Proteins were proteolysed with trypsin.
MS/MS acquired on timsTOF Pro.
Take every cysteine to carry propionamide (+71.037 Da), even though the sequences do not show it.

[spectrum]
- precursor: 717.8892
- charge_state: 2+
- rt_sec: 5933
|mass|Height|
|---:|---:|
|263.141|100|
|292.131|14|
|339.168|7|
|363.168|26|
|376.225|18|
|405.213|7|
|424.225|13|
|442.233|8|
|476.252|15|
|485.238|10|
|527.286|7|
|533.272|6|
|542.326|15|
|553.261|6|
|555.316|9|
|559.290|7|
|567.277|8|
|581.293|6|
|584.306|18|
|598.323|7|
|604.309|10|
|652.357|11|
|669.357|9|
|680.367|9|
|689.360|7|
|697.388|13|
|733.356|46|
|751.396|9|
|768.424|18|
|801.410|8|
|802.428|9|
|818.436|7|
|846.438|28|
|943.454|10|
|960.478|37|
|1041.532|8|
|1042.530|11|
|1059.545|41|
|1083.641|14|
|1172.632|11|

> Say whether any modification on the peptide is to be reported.
Negative.

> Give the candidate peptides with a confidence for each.
YQALGAELNVLPF
P(correct): 0.99

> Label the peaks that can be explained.
263.141 [y2]; 376.225 [y3]; 292.131 [b2]; 363.168 [b3]; 476.252 [b4]; 533.272 [b5]; 604.309 [b6]; 733.356 [b7]; 846.438 [b8]; 960.478 [b9]; 1059.545 [b10]; 1172.632 [b11]; 943.454 [b9-NH3]; 1041.532 [b10-H2O]; 1042.530 [b10-NH3]

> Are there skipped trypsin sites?
No missed cleavages.